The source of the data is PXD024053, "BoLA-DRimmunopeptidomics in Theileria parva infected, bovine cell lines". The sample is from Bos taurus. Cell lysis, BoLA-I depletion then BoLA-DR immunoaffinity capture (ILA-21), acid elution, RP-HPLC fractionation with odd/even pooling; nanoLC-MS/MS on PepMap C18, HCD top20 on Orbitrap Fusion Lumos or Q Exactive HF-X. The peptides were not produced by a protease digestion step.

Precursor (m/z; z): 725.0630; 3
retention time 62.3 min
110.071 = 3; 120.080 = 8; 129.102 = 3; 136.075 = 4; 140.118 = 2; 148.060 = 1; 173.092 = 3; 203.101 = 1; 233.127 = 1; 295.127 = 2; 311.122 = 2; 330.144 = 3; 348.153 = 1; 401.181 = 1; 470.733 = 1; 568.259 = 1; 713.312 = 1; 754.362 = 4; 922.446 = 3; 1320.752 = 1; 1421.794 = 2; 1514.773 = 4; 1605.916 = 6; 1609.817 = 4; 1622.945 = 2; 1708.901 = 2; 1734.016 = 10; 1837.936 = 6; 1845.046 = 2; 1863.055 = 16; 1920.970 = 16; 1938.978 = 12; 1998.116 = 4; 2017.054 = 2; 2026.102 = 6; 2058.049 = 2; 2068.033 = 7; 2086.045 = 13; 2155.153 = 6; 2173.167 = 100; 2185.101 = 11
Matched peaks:
  110.071 H immonium
  136.075 Y immonium
  148.060 y1
  311.122 y2
  470.733 b8(2+)
  568.259 y4
  754.362 b6
  922.446 b8-H2O
  1320.752 y11
  1421.794 b12
  1605.916 b14
  1734.016 b15
  1845.046 b16-H2O
  1863.055 b16
  1998.116 a17
  2017.054 y17
  2026.102 b17
  2173.167 p
Plausible peptides:
#1 RHPEYAVSVLLRLAKEYE (firm, 99%)
Modified residues: none | Formula: C99H157N27O28 | Intensity explained: 60% | Protein match: Albumin (ALB, P02769) | Position in protein: 360-377 | Organism: Bos taurus